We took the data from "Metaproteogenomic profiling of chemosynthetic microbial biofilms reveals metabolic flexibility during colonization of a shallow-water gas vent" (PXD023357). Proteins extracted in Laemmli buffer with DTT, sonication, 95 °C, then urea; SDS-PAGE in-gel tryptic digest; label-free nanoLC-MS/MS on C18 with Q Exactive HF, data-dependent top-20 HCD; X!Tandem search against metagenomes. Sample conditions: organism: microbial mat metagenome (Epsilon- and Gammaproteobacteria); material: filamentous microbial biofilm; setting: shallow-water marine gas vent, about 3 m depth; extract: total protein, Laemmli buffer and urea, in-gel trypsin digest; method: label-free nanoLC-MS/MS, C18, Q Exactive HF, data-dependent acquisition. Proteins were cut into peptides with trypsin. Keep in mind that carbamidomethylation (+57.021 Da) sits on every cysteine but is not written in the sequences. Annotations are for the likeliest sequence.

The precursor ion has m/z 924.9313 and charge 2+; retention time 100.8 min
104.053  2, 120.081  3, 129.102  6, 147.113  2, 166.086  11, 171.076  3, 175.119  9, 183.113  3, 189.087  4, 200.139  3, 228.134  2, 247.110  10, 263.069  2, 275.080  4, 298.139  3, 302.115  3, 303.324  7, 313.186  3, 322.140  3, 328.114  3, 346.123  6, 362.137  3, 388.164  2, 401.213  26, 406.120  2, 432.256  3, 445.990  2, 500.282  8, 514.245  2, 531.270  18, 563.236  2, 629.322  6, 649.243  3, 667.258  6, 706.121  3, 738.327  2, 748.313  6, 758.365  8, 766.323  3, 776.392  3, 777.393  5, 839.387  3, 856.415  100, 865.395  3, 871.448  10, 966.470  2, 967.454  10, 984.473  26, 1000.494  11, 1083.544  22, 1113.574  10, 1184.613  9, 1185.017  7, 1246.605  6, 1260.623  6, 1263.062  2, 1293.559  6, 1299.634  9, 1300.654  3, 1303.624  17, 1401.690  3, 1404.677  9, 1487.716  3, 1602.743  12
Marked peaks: y3 at 401.213, y14 at 1602.743, y8 at 1000.494, y9 at 1113.574, b2 at 247.110, y7 at 871.448, y1 at 175.119, y11 at 1299.634, y10 at 1184.613, y6 at 758.365, y5 at 629.322, b3-CH4SO at 298.139, b3 at 362.137, b2-CH4SO at 183.113, y13 at 1487.716, imm(M) at 104.053
Plausible peptides:
- VM(+15.99)DSTDALELES(+27.99)IPER (very likely, 90%)
Elemental formula: C76H125N19O32S | Calculated mass: 1847.8459 Da | Precursor mass error: +1.2 ppm | Residues the ladder does not order: V1-M2, S4-T5, S12-I13, P14-E15
Probable co-eluting peptide: VTDETGYVQPPMPQMR [z=2] - y4 at 531.270, b7 at 766.323, y7 at 856.415, b8 at 865.395, y8 at 984.473, y9 at 1083.544, y10 at 1246.605, y11 at 1303.624, y12 at 1404.677